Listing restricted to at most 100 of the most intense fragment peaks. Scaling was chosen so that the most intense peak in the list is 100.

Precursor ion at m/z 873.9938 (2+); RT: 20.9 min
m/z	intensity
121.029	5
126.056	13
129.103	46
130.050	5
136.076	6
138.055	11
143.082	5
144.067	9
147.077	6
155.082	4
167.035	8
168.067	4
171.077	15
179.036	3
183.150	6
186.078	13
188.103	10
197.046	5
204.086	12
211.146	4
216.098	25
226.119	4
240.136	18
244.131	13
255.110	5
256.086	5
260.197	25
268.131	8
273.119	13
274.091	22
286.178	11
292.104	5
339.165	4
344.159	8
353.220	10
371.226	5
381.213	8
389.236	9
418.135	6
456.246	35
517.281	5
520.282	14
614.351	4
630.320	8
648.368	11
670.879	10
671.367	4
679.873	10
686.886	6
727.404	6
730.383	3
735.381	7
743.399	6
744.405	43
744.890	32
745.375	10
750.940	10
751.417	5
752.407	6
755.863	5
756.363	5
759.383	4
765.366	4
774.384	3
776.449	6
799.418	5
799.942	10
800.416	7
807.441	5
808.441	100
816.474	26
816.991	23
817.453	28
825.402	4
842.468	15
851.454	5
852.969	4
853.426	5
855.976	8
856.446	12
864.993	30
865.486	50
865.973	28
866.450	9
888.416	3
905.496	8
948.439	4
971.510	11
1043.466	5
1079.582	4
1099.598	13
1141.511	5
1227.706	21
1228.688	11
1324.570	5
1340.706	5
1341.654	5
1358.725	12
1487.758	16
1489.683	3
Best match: DKTLLRDEKKMEKL [confident, 98%]
Formula: C75H135N21O24S
Theoretical neutral mass: 1745.9710 Da
Error: +1.2 ppm
Intensity explained: 41%
Bonds covered: 9 of 13
Protein's organism: Homo sapiens
Measured neutral mass: 1745.973 Da
Order taken from the database: T3-D7
Ions assigned:
y2 260.197
y3 389.236
y4 520.282
y5 648.368
y7 905.496
y13^2 816.474
b2 244.131
b7 842.468
b8 971.510
b9 1099.598
b10 1227.706
b10^2 614.351
b11 1358.725
b11^2 679.873
b12 1487.758
b12^2 744.405
b13^2 808.441
y3-H2O 371.226
b2-H2O 226.119
b11-H2O 1340.706
b11-H2O^2 670.879
b11-NH3^2 671.367
b12-H2O^2 735.381
b13-NH3^2 799.942
parent-H2O^2 864.993
parent-NH3^2 865.486

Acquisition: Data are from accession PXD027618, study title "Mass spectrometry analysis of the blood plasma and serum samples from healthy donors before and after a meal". The sample was prepared from Homo sapiens. Healthy donors gave serum before a meal and 3, 5, 7 and 9 h after a meal to follow how microbiota-derived (non-human) peptides in the bloodstream change over time after food intake. Serum peptidomes were searched against a combined human and human-microbiota protein database. Conditions of this sample: material: blood serum; clinical group: healthy; extract: endogenous peptides (below 10 kDa ultrafiltrate, C18 desalted). Enzyme field: none; sample not digested. Instrument | Q Exactive HF.